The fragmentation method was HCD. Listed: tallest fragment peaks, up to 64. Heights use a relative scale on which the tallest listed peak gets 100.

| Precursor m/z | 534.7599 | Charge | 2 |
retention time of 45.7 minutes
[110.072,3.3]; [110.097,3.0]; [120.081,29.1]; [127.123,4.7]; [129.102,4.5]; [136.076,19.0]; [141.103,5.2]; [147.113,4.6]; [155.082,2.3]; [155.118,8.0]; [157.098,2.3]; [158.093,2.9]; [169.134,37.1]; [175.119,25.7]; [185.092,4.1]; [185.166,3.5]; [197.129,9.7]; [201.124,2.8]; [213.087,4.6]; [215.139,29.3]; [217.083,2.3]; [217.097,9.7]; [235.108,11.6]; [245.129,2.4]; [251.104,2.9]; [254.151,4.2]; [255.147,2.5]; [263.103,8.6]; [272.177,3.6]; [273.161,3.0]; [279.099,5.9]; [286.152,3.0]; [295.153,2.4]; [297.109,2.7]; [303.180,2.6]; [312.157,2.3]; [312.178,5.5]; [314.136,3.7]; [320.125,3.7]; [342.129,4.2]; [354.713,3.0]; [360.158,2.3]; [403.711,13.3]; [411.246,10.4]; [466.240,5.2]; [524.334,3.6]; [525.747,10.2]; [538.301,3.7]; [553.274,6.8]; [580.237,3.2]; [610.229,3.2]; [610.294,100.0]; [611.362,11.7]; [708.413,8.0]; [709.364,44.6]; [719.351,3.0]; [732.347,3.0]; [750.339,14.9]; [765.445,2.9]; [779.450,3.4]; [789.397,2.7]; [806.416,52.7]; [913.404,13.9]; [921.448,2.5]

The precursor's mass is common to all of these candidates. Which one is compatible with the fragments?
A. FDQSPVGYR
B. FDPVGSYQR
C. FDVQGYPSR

B.

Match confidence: firm
Peak annotations:
m/z 120.081: immonium F
m/z 129.102: VG-CO internal
m/z 136.076: immonium Y
m/z 157.098: VG internal
m/z 158.093: y1-NH3
m/z 169.134: PV-CO internal
m/z 175.119: y1
m/z 185.092: DP-CO internal
m/z 197.129: PV internal
m/z 213.087: DP internal
m/z 235.108: a2
m/z 251.104: SY internal
m/z 254.151: PVG internal
m/z 263.103: b2
m/z 286.152: y2-NH3
m/z 303.180: y2
m/z 312.157: DPV internal
m/z 360.158: b3
m/z 403.711: y7^2+
m/z 466.240: y3
m/z 553.274: y4
m/z 610.294: y5
m/z 709.364: y6
m/z 789.397: y7-NH3
m/z 806.416: y7
m/z 921.448: y8